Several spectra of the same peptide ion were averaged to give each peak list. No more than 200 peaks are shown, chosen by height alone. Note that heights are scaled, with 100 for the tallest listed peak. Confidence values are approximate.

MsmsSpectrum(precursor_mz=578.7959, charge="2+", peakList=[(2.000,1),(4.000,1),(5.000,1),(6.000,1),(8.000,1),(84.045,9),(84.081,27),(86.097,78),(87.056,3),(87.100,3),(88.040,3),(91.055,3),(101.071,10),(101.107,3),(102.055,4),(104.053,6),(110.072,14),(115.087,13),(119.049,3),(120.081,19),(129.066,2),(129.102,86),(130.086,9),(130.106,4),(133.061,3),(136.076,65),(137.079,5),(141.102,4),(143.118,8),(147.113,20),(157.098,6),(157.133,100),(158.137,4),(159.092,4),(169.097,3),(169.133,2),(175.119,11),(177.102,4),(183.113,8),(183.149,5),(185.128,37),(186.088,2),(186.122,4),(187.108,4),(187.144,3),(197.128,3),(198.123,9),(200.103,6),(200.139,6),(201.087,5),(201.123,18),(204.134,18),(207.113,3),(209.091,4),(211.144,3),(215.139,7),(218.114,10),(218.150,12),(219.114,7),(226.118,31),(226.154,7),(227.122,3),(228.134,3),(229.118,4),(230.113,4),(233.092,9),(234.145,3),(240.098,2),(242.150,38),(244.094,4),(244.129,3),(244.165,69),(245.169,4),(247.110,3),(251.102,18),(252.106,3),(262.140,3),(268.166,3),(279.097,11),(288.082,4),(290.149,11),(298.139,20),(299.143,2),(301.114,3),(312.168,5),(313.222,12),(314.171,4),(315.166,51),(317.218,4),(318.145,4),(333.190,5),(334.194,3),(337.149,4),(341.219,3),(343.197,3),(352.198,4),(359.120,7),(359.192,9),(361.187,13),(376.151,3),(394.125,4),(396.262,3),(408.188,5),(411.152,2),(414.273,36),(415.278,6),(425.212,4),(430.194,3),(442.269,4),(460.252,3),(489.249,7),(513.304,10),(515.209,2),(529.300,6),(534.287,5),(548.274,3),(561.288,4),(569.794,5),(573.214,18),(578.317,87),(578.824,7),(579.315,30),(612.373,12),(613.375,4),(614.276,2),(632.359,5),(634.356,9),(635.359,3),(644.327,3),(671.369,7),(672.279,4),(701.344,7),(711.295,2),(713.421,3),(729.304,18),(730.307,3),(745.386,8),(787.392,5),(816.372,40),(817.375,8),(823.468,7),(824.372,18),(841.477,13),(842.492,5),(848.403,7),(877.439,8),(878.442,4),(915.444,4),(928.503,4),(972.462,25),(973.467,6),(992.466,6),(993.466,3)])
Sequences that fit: {"AIGVN[Deamidated]GDAVDPK": 0.99}
Modifications: deamidation on N5 | Elemental formula: C49H81N13O19 | Cleavages seen: 9 of 11 | Species: Escherichia coli
Identified fragments: immonium K-NH3 84.081, immonium L/I 86.097, immonium L/I isotope 87.100, immonium D 88.040, immonium K 101.107, y1-H2O 129.102, y1-NH3 130.086, y1-H2O isotope 130.106, y1 147.113, a2 157.133, a2 isotope 158.137, b2 185.128, y2-H2O 226.154, b3 242.150, internal-GDA 244.094, y2 244.165, y2 isotope 245.169, internal-N[Deamidated]GD 288.082, a4 313.222, b4 341.219, internal-N[Deamidated]GDA 359.120, y3 359.192, y5 529.300, precursor-H2O 2+ 569.794, y6 644.327, y7 701.344, y8 816.372, y8 isotope 817.375, y9 915.444, y10 972.462, y10 isotope 973.467, b11-H2O 992.466, b11-H2O isotope 993.466

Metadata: The origin of the sample is Escherichia coli. Fragmentation was done with HCD.